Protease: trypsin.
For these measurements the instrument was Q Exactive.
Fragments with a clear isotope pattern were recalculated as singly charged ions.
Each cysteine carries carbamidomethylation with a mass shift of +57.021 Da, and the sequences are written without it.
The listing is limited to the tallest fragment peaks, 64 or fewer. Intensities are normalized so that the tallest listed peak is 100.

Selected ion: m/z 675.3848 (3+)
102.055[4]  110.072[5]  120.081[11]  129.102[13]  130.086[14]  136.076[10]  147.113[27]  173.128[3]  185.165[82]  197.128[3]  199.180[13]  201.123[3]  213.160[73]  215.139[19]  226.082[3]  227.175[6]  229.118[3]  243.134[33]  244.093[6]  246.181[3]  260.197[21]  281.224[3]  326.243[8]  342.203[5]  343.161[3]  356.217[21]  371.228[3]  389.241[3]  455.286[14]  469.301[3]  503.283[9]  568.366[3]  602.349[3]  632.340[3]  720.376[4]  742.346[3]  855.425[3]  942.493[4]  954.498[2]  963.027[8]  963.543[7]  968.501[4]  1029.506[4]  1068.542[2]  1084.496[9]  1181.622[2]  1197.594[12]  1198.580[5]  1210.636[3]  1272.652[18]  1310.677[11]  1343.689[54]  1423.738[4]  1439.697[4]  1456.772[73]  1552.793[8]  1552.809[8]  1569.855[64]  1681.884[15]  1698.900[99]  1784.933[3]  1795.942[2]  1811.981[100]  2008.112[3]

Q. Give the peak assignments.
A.
| m/z | ion |
|---|---|
| 147.113 | y(1) |
| 260.197 | y(2) |
| 389.241 | y(3) |
| 503.283 | y(4) |
| 602.349 | y(5) |
| 942.493 | y(8) |
| 1272.652 | y(11) |
| 1343.689 | y(12) |
| 1456.772 | y(13) |
| 1569.855 | y(14) |
| 1698.900 | y(15) |
| 1811.981 | y(16) |
| 213.160 | b(2) |
| 326.243 | b(3) |
| 455.286 | b(4) |
| 568.366 | b(5) |
| 129.102 | y(1)-H2O |
| 130.086 | y(1)-NH3 |
| 371.228 | y(3)-H2O |
| 720.376 | y(13)-NH3^2 |
| 1681.884 | y(15)-NH3 |
| 185.165 | a(2) |
| 199.180 | internal LI-CO |
| 201.123 | internal EV-CO |
| 215.139 | internal IE-CO |
| 226.082 | internal NE-H2O |
| 227.175 | internal LI |
| 229.118 | internal EV |
| 243.134 | internal IE |
| 244.093 | internal NE |
| 343.161 | internal NEV |
| 356.217 | internal LIE |
| 469.301 | internal LIEI |
| 102.055 | immonium E |

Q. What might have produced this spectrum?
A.
1. VLIEILASRSPNEVNEIK (confident)